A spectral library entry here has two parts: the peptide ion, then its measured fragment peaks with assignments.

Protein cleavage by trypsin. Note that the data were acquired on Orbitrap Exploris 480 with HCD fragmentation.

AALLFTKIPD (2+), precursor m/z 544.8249
102.057  54, 110.071  64
115.088  143 <a(2)>, 120.082  191 <Imm-F>
129.104  351, 136.077  63
143.083  182 <b(2)>, 147.115  57
183.151  204, 185.131  73
199.182  340, 208.936  57
211.146  237, 215.503  55
227.177  212, 230.152  143
231.099  1000 <y(2)>, 233.166  78
256.167  640 <b(3)>, 264.757  55
276.398  49, 298.218  56
304.166  131, 325.226  69 <int TKI-H2O>
343.236  125 <int TKI>, 344.187  121 <y(3)>
369.251  114 <b(4)>, 377.223  133 <int FTK>
432.218  364, 472.293  333
490.304  846 <int LFTK>, 516.321  59 <b(5)>
573.335  103 <y(5)>, 585.376  78
590.793  80, 603.388  369
617.380  61 <b(6)>, 630.424  72
653.292  384, 698.461  79
720.401  210 <y(6)>, 766.373  188
788.363  85, 827.469  66
840.530  64 <b(8)-H2O>, 858.548  217 <b(8)>
863.436  469, 1099.436  55
Reliability: 99%

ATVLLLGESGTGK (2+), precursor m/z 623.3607
100.077  26, 101.072  33
102.056  25 <Imm-E>, 110.072  56
115.087  29, 117.480  21
120.081  42, 121.116  24
122.183  22, 129.103  588 <y(1)-H2O>
129.512  21, 130.088  26 <y(1)-NH3>
136.077  38, 143.083  37
143.119  33, 145.098  52 <a(2)>
147.114  44 <y(1)>, 155.083  48 <b(2)-H2O>
159.093  46, 159.113  30
173.093  127 <b(2)>, 173.130  39 <int TV-CO>
175.121  65, 183.151  48
185.165  114 <int VL-CO>, 186.126  39 <y(2)-H2O>
187.072  30 <int GE>, 187.108  24 <y(2)-NH3>
199.182  47 <int LL-CO>, 201.125  64 <int TV>
204.136  56 <y(2)>, 213.161  100 <int VL>
214.122  26, 226.157  32
227.177  97 <int LL>, 233.131  27
242.187  38, 254.151  502 <b(3)-H2O>
254.183  36, 261.126  32
268.166  55, 272.162  167 <b(3)>
305.184  65 <y(3)>, 314.210  53 <int TVL>
326.248  51 <int VLL>, 327.206  42
357.252  65 <a(4)>, 362.207  103 <y(4)>
367.238  83 <b(4)-H2O>, 381.252  47
385.247  339 <b(4)>, 409.284  45
449.238  206 <y(5)>, 452.327  28
453.311  37, 456.296  60
470.340  55 <a(5)>, 480.321  118 <b(5)-H2O>
494.338  27, 498.332  143 <b(5)>
515.798  81, 516.300  90
517.772  37, 558.307  39
560.273  27 <y(6)-H2O>, 566.334  136
578.278  110 <y(6)>, 585.339  40
593.408  44 <b(6)-H2O>, 605.870  23
614.312  36, 617.297  72 <y(7)-H2O>
635.303  1000 <y(7)>, 650.482  26
670.337  49, 712.372  30
730.374  68 <y(8)-H2O>, 732.415  76
733.395  40, 734.362  44
735.351  29, 742.413  29
743.237  23, 748.388  904 <y(8)>
748.562  44, 797.395  29
827.892  101, 833.461  145
842.311  29, 843.461  57 <y(9)-H2O>
861.472  637 <y(9)>, 922.473  81
933.544  30, 934.523  55
946.545  52, 974.557  332 <y(10)>
1003.564  345, 1005.584  48
1030.581  38, 1073.634  109 <y(11)>
Reliability: 99%

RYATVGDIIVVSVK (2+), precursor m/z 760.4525
101.072  163, 104.054  149
110.072  303, 113.072  292
120.081  473, 129.103  1000 <y(1)-H2O>
129.113  121 <a(1)>, 130.088  324 <y(1)-NH3>
136.076  648 <Imm-Y>, 143.119  479
147.114  553 <y(1)>, 157.111  145
157.135  175, 159.078  101
159.115  89, 161.076  189
169.134  100, 171.115  236
175.120  252, 187.146  185
189.070  387, 191.067  120
197.130  140, 201.125  154
215.140  127, 217.084  130
228.136  156, 246.183  234 <y(2)>
260.108  434, 261.159  130
262.107  116, 268.168  174
286.142  104 <int GDI>, 299.102  78
299.144  310, 327.133  87
333.214  568 <y(3)>, 417.219  79
432.287  242 <y(4)>, 438.738  233 <b(8)^2>
475.233  105 <b(4)-NH3>, 495.279  683 <b(9)^2>
544.279  107, 544.817  340 <b(10)^2>
628.857  182 <b(12)-H2O^2>, 630.322  168
630.807  113, 631.312  121 <b(6)-NH3>
660.862  170, 686.354  90
687.350  96, 726.384  88
741.859  103, 742.395  164
742.875  99, 743.386  121
750.890  161, 751.412  162
751.935  367 <prec-NH3^2>, 757.533  119 <y(7)>
763.375  601 <b(7)>, 816.913  312
823.438  212, 824.426  191
832.425  103, 835.445  95
854.358  100, 866.935  222
867.430  486, 867.924  740
868.942  222, 876.463  787 <b(8)>
900.437  98, 923.974  223
924.475  280, 944.465  157
949.497  155, 950.479  100
951.964  139, 952.475  642
952.981  966, 989.544  779 <b(9)>
1009.035  164, 1010.033  311
1010.508  129, 1045.547  275
1050.547  114, 1088.629  561 <b(10)>
1159.698  180 <a(11)>, 1187.676  386 <b(11)>
1256.713  178 <b(12)-H2O>, 1274.732  293 <b(12)>
1345.808  153 <y(13)-H2O>, 1373.809  261 <b(13)>
Reliability: 99%